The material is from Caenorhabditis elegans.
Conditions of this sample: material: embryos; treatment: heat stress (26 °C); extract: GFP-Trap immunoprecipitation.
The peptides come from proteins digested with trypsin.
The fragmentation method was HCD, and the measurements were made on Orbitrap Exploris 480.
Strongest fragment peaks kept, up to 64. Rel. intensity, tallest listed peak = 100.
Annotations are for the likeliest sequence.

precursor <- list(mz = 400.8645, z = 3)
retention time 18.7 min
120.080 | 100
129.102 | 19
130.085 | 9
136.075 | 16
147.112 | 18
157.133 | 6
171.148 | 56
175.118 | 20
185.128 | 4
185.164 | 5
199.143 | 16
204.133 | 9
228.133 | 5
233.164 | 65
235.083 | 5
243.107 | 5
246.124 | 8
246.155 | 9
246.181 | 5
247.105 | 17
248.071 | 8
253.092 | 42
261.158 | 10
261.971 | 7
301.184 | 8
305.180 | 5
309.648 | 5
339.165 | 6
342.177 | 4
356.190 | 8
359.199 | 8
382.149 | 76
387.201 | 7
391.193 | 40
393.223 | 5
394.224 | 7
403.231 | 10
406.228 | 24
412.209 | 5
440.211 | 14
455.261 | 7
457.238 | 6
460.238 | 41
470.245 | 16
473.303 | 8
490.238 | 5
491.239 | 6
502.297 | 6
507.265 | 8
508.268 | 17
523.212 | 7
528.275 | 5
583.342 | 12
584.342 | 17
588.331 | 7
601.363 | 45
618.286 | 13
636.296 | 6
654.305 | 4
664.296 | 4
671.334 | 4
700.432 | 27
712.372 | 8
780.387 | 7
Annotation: y1 = 175.118, y4 = 470.245, y6 = 712.372, b2 = 248.071, y7-NH3++ = 412.209
Best match: SC[+57.0215]LQEISAHR
Chance of being right: 90%
Explained intensity: 6%
Protein: Striatin N-terminal domain-containing protein (cash-1, A0A486WY88)
Protein positions: 636-645
Organism: Caenorhabditis elegans
Residues the ladder does not order: S1-C2, L3-Q4, E5-I6, S7-H9